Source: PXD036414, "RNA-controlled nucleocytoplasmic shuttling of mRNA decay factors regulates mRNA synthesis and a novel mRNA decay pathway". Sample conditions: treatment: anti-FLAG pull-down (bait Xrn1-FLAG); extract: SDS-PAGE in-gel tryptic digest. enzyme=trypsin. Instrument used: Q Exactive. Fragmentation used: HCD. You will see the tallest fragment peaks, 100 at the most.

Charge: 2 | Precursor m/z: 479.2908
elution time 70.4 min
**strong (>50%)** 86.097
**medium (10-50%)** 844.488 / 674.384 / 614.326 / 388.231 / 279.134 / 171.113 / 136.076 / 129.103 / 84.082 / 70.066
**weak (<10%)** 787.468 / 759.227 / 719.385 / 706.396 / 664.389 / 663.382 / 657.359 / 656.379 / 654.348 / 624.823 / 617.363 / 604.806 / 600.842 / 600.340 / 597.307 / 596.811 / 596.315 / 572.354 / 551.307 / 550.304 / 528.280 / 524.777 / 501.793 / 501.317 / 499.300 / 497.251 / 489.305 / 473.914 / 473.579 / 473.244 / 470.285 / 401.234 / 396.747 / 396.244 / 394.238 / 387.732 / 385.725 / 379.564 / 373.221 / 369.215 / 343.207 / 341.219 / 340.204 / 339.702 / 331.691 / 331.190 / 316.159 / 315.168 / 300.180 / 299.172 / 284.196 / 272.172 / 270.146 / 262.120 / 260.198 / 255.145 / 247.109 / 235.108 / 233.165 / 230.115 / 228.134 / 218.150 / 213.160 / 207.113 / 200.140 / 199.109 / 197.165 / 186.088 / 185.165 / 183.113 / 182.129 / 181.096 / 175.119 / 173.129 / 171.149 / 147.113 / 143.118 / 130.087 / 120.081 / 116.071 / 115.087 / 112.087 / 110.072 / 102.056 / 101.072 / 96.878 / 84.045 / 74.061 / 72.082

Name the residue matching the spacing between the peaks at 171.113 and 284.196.
That is a gap of 113.083, so it matches leucine or isoleucine (L/I) (residue mass 113.084).

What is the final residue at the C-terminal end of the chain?
Lysine, written K.

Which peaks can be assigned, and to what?
147.113 y1; 260.198 y2; 489.305 y4; 617.363 y5; 674.384 y6; 787.468 y7; 394.238 y7++; 844.488 y8; 171.113 b2; 284.196 b3; 341.219 b4; 129.103 y1-H2O; 130.087 y1-NH3; 600.340 y5-NH3; 300.180 y5-H2O++; 656.379 y6-H2O; 657.359 y6-NH3; 385.725 y7-NH3++; 143.118 a2; 470.285 parent-H2O++; 186.088 int. GQ; 228.134 int. GLG; 230.115 int. QT; 299.172 int. LGQ; 74.061 immonium T; 84.045 immonium Q-NH3; 84.082 immonium K-NH3; 86.097 immonium L/I; 101.072 immonium Q

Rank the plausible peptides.
LGLGQTQIK - 0.99

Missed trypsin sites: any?
Zero missed sites.

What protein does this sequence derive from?
RNA polymerase-associated protein CTR9 (CTR9, P89105), residues 376 to 384.